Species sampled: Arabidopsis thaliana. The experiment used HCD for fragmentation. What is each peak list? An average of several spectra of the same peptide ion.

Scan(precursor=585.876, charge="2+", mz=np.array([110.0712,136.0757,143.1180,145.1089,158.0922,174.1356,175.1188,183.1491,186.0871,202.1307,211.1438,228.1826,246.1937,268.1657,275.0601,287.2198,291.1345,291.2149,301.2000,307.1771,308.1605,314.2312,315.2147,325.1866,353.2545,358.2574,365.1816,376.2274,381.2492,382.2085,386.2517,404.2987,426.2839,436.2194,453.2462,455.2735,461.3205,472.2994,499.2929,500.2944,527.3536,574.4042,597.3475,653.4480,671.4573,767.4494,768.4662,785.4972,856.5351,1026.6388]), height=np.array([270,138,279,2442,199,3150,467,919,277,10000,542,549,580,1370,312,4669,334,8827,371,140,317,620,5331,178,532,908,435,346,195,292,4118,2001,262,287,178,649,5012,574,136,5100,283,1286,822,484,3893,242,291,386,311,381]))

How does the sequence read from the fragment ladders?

Precursor m/z 585.876 at 2+ works out to 1169.737 Da neutral mass.

y series, C-terminal residue first, counted from water plus a proton (19.018):
y1 291.2149: +272.1971 = K(+144.10)
y2 404.2987: +113.0838 = L/I
y3 461.3205: +57.0218 = G
y4 574.4042: +113.0837 = L/I
y5 671.4573: +97.0531 = P
y6 785.4972: +114.0399 = N
y7 856.5351: +71.0379 = A
Step from the last y ion to MH+: 314.21 = a gap, perhaps A + V, or G + L/I, after taking off the terminal +144.10

The b series is read from the N-terminus and starts from a proton (1.007):
b1 202.1307: +201.1234 = G with the terminal +144.10
b2 315.2147: +113.0840 = L/I
b3 386.2517: +71.0370 = A
b4 500.2944: +114.0427 = N
b5 597.3475: +97.0531 = P
b7 767.4494: +170.1019 = a gap, perhaps A + V, or G + L/I
How far from the last b ion to MH+ minus water? 385.28 = a gap, perhaps K(+144.10) + L/I

Answer: the peptide is (+144.10)-GIANPLGIK(+144.10), with calculated mass 1169.738 Da. The masses do not tell L from I, so that choice is not read from the ladders.

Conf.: very high, 99%
Identified fragments:
- 145.11: cleaved tag
- 158.09: internal-AN-CO
- 174.14: a1
- 183.15: internal-PL-CO
- 186.09: internal-AN
- 202.13: b1
- 211.14: internal-PL
- 268.17: internal-PLG
- 287.22: a2
- 291.21: y1
- 315.21: b2
- 325.19: internal-NPL
- 358.26: a3
- 381.25: internal-PLGI
- 382.21: internal-NPLG
- 386.25: b3
- 404.30: y2
- 461.32: y3
- 472.30: a4
- 500.29: b4
- 574.40: y4
- 597.35: b5
- 671.46: y5
- 767.45: b7
- 768.47: y6-NH3
- 785.50: y6
- 856.54: y7